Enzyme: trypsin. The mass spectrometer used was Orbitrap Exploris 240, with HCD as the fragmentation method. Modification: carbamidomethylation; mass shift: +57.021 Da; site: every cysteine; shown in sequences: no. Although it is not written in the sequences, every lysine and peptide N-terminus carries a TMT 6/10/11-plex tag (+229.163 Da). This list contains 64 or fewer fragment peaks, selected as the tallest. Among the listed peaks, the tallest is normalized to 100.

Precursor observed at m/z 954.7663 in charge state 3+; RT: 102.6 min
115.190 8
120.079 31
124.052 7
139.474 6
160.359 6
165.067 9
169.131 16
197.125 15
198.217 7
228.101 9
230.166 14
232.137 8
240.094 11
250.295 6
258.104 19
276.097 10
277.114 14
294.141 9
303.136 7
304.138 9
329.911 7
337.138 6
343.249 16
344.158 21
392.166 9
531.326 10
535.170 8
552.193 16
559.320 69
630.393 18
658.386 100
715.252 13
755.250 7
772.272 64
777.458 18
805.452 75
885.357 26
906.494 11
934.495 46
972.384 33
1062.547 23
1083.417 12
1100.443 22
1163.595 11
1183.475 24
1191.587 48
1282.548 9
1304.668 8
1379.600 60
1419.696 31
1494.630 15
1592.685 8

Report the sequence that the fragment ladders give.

For the precursor at m/z 954.7663 in charge state 3+, the neutral mass is 2861.277 Da.

y ladder from the C-terminus, baseline water + proton = 19.018:
y2 232.137: +213.119 = tentatively G + R, or N + V, order unknown
y3 392.166: +160.029 = C(+57.02)
y4 552.193: +160.027 = C(+57.02)
y5 715.252: +163.059 = Y
y6 772.272: +57.020 = G
y7 885.357: +113.085 = L/I
y8 972.384: +87.027 = S
y9 1100.443: +128.059 = Q
Whole peptide (MH+) minus the last y ion: 1761.84 = a gap of unknown composition

Take a proton (1.007) as the start and read the b series from the N-terminus:
b1 343.249: +342.242 = L/I with the terminal +229.16
b3 559.320: +216.071 = tentatively D + T, or E + S, order unknown
b4 658.386: +99.066 = V
b5 805.452: +147.066 = F
b6 934.495: +129.043 = E
b7 1062.547: +128.052 = Q
b8 1191.587: +129.040 = E
b9 1304.668: +113.081 = L/I
b10 1419.696: +115.028 = D

Joining the ladders at b 1419.696 and y 1100.443: 343.15 = a gap of unknown composition

Combined: L(216.071 Da)VFEQELD(343.15 Da)QSLGYCC(213.119 Da). These steps give only the mass of each gap. L stands for leucine or isoleucine, which have the same mass.

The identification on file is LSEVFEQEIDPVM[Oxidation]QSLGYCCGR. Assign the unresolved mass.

Gap 216.071 -> SE (216.075)
Gap 343.15 -> PVM[Oxidation] (343.157)
Gap 213.119 -> GR (213.123)
The peptide's calculated mass is 2861.324 Da.

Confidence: confident, 99%
Interpreted peaks:
mz,ion
658.386,b4
805.452,b5
559.320,b3
772.272,y6
1379.600,y12-64
1191.587,b8
934.495,b6
972.384,y8
120.079,F immonium
1419.696,b10
885.357,y7
1183.475,y10-64
1062.547,b7
1100.443,y9
344.158,int PVM[Oxidation]
258.104,int EQ
630.393,a4
777.458,a5
552.193,y4
169.131,int PV-28
343.249,b1
197.125,int PV
1494.630,y13-64
277.114,int FE
230.166,whole tag
715.252,y5
1083.417,y9-17
1163.595,a8
906.494,a6
240.094,int EQ-18
276.097,int M[Oxidation]Q
531.326,a3
392.166,y3
1282.548,y11-64
1304.668,b9
232.137,y2
535.170,y4-17
755.250,y6-17